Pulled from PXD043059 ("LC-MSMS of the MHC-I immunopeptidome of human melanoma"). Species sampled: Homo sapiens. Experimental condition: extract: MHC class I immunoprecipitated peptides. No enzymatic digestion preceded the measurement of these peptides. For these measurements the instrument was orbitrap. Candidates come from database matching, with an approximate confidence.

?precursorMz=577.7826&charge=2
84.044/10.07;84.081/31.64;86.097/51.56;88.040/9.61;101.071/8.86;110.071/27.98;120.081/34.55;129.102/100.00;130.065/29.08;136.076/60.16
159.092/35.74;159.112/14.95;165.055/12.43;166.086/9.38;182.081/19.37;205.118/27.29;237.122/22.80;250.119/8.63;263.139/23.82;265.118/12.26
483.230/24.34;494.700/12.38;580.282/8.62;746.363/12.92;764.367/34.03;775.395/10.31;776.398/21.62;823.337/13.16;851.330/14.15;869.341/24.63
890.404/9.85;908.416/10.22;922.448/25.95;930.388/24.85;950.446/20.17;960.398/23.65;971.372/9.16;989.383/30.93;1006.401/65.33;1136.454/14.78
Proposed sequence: NPRDPPSWSV, probability 0.90
PTMs: none
Chemical formula: C51H75N15O16
Precursor error: -0.8 ppm
Bonds covered: 4 of 9
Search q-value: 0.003
Species: Homo sapiens
Residues the ladder does not order: N1-D4, P6-S7, S9-V10
Labelled peaks:
84.044/10.07 ?;84.081/31.64 ?;86.097/51.56 ?;88.040/9.61 immonium D;101.071/8.86 ?;110.071/27.98 ?;120.081/34.55 ?;129.102/100.00 ?;130.065/29.08 ?;136.076/60.16 ?
159.092/35.74 immonium W;159.112/14.95 ?;165.055/12.43 ?;166.086/9.38 ?;182.081/19.37 ?;205.118/27.29 y2;237.122/22.80 ?;250.119/8.63 ?;263.139/23.82 ?;265.118/12.26 ?
483.230/24.34 b4;494.700/12.38 ?;580.282/8.62 b5;746.363/12.92 b7-18;764.367/34.03 b7;775.395/10.31 ?;776.398/21.62 ?;823.337/13.16 ?;851.330/14.15 ?;869.341/24.63 ?
890.404/9.85 ?;908.416/10.22 ?;922.448/25.95 a8;930.388/24.85 ?;950.446/20.17 b8;960.398/23.65 ?;971.372/9.16 ?;989.383/30.93 ?;1006.401/65.33 ?;1136.454/14.78 ?